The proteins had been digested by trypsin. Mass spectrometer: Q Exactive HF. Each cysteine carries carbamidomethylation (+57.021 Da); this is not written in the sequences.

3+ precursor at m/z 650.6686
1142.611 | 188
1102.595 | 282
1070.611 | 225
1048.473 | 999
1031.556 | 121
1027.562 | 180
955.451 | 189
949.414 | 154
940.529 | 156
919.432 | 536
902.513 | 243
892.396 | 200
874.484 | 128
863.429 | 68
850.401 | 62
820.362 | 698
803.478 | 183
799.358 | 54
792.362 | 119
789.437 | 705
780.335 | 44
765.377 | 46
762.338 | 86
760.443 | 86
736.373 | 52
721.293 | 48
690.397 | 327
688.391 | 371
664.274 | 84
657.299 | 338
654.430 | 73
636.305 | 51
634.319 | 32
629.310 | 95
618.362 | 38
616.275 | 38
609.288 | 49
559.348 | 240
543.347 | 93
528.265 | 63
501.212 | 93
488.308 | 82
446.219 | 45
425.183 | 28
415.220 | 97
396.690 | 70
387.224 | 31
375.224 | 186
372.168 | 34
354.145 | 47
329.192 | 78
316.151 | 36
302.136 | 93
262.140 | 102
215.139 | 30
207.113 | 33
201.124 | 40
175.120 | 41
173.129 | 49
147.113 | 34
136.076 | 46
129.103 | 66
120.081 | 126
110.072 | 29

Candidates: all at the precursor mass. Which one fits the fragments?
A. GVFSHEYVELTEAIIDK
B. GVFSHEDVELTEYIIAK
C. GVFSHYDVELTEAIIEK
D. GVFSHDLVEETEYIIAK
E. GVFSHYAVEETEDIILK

Candidate A, GVFSHEYVELTEAIIDK. Tally of matched b and y ions: 13 for A, 3 for B, 2 for C, 2 for D and 2 for E.

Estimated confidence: near certain
Explained peaks:
1048.473 b9+
789.437 y7+
820.362 b7+
919.432 b8+
688.391 y6+
657.299 b6+
902.513 y8+
559.348 y5+
375.224 y3+
120.081 imm(F)
1031.556 y9+
262.140 y2+
415.220 LTEA internal
501.212 FSHE internal
302.136 TEA internal
488.308 y4+
129.103 a2+
136.076 imm(Y)
147.113 y1+
372.168 FSH internal
215.139 LT internal
110.072 imm(H)